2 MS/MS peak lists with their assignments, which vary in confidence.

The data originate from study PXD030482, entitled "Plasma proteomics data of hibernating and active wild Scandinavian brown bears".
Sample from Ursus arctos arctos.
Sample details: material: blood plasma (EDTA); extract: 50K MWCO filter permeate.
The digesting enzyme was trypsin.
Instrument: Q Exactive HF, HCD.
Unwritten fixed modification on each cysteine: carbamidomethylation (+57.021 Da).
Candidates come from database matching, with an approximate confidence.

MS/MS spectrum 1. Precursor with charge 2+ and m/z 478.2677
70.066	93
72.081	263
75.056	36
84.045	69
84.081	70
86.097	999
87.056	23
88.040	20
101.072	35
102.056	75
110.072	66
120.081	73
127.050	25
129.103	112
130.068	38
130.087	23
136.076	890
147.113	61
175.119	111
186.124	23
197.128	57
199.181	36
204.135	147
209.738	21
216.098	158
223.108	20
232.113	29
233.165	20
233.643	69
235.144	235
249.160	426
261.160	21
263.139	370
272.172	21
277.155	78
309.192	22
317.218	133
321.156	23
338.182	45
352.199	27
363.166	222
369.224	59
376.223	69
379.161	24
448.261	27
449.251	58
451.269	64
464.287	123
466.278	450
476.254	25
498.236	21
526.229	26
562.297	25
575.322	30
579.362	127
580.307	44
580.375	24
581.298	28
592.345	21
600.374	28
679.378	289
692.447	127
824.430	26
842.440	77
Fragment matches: 147.11 y1+ | 204.14 y2+ | 317.22 y3+ | 464.29 y4+ | 592.35 y5+ | 679.38 y6+ | 842.44 y7+ | 277.16 b2+ | 129.10 y1-H2O+ | 130.09 y1-NH3+ | 186.12 y2-H2O+ | 575.32 y5-NH3+ | 824.43 y7-H2O+ | 249.16 a2+ | 216.10 SQ internal | 233.17 FL-CO internal | 261.16 FL internal | 363.17 SQF internal | 379.16 YSQ internal | 476.25 SQFL internal | 526.23 YSQF internal | 84.05 imm. Q-NH3 | 84.08 imm. K-NH3 | 86.10 imm. L/I | 101.07 imm. Q | 120.08 imm. F | 136.08 imm. Y
Peptide call: LYSQFLGK
Confidence: 99%
Alternative assignments: nothing close

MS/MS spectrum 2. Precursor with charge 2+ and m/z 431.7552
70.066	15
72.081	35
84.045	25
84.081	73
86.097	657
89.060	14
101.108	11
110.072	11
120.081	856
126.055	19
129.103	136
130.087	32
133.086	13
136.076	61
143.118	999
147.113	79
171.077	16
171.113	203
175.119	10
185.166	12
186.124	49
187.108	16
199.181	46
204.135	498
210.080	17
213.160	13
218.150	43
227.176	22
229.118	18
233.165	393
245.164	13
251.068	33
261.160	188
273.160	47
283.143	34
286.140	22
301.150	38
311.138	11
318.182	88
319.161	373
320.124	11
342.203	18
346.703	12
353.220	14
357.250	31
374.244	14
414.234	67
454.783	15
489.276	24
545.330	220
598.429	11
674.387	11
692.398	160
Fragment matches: 147.11 y1+ | 204.14 y2+ | 319.16 y3+ | 545.33 y5+ | 692.40 y6+ | 346.70 y6++ | 171.11 b2+ | 318.18 b3+ | 129.10 y1-H2O+ | 130.09 y1-NH3+ | 186.12 y2-H2O+ | 187.11 y2-NH3+ | 301.15 y3-H2O+ | 414.23 y4-H2O+ | 674.39 y6-H2O+ | 143.12 a2+ | 199.18 II-CO internal | 227.18 II internal | 229.12 ID internal | 233.17 LF-CO internal | 261.16 LF internal | 286.14 IDG internal | 342.20 IID internal | 374.24 LFI internal | 84.08 imm. K-NH3 | 86.10 imm. L/I | 101.11 imm. K | 120.08 imm. F
Peptide call: GLFIIDGK
Confidence: 80%
Alternative assignments: nothing close